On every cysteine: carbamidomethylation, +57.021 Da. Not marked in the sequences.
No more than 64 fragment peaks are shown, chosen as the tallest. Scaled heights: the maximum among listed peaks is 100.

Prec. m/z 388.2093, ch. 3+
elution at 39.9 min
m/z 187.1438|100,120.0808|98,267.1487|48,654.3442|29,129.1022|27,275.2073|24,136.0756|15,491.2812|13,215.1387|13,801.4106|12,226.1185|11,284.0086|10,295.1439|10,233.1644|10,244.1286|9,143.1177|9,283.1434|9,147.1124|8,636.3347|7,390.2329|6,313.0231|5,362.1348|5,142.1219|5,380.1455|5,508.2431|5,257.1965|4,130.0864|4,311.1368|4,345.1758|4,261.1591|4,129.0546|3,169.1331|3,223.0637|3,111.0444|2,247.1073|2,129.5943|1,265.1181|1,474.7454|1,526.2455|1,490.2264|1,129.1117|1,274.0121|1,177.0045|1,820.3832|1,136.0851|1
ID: TLFFYTDKK 0.99
Mods: none | Chemical formula: C57H83N11O15 | Theoretical neutral mass: 1161.6070 Da | Share of listed intensity explained: 88% | Protein match: Signal-transducing adaptor protein 1 (STAP1, Q9ULZ2) | Protein positions: 53-61 | Precursor neutral mass: 1161.606 Da | Residues the ladder does not order: T1-L2
Assigned peaks: 120.0808 = immonium F; 129.1022 = y1-H2O; 129.5943 = y2-NH3(2+); 130.0864 = y1-NH3; 136.0756 = immonium Y; 147.1124 = y1; 187.1438 = a2; 215.1387 = b2; 233.1644 = LF-CO internal; 244.1286 = DK internal; 247.1073 = YT-H2O internal; 257.1965 = y2-H2O; 261.1591 = LF internal; 265.1181 = YT internal; 267.1487 = FF-CO internal; 275.2073 = y2; 283.1434 = FY-CO internal; 295.1439 = FF internal; 311.1368 = FY internal; 345.1758 = TDK internal; 362.1348 = YTD-H2O internal; 380.1455 = YTD internal; 390.2329 = y3; 474.7454 = y7(2+); 491.2812 = y4; 636.3347 = y5-H2O; 654.3442 = y5; 801.4106 = y6

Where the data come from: The sample originates from Homo sapiens. The method of fragmentation was HCD.